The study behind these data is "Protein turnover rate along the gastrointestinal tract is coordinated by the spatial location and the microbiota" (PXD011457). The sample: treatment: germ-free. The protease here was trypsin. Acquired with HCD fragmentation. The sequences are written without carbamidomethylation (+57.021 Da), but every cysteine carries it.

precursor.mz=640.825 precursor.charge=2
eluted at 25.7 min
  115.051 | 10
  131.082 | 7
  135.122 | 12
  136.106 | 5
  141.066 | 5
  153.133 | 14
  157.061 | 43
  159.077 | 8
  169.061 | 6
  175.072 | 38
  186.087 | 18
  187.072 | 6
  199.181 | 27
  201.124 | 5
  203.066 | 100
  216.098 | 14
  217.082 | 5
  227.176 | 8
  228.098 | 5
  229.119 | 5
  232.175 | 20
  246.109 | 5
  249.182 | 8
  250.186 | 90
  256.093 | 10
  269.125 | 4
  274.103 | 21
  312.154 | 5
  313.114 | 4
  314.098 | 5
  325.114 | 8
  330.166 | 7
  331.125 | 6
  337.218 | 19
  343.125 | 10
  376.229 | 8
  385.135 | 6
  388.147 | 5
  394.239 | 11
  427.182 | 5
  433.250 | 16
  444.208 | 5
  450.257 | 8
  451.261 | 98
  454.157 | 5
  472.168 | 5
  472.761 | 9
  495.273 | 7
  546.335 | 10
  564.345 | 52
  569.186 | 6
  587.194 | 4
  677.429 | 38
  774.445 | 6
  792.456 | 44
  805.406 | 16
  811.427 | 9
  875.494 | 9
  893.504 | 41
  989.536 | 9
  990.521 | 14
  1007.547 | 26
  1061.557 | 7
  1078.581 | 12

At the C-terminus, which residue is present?
Lysine (K)

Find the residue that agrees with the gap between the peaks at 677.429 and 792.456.
It works out to 115.027, which fits aspartate (D) (residue mass 115.027).

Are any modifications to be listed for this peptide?
Yes, the peptide carries a heavy SILAC label on K13.

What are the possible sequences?
1) SDANTDLIGGSPK(+6.02) (confidence 0.99)

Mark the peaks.
115.051 = int. GG, 135.122 = y1-H2O, 136.106 = y1-NH3, 153.133 = y1, 159.077 = int. DA-CO, 175.072 = a2, 186.087 = int. AN, 187.072 = int. DA, 199.181 = int. LI-CO, 201.124 = int. DL-CO, 203.066 = b2, 216.098 = int. NT, 217.082 = int. TD, 227.176 = int. LI, 229.119 = int. DL, 232.175 = y2-H2O, 246.109 = a3, 250.186 = y2, 256.093 = b3-H2O, 274.103 = b3, 312.154 = int. TDL-H2O, 313.114 = int. NTD-H2O, 330.166 = int. TDL, 331.125 = int. NTD, 337.218 = y3, 376.229 = y4-H2O, 388.147 = b4, 394.239 = y4, 433.250 = y5-H2O, 444.208 = int. NTDL, 451.261 = y5, 472.168 = b5-NH3, 495.273 = y10-H2O 2+, 546.335 = y6-H2O, 564.345 = y6, 587.194 = b6-NH3, 677.429 = y7, 774.445 = y8-H2O, 792.456 = y8, 875.494 = y9-H2O, 893.504 = y9, 989.536 = y10-H2O, 990.521 = y10-NH3, 1007.547 = y10, 1061.557 = y11-NH3, 1078.581 = y11

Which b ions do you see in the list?
b2, b3 and b4.

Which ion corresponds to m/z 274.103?
For m/z 274.103, the assignment is b3: the first 3 residues (SDA), charge 1+.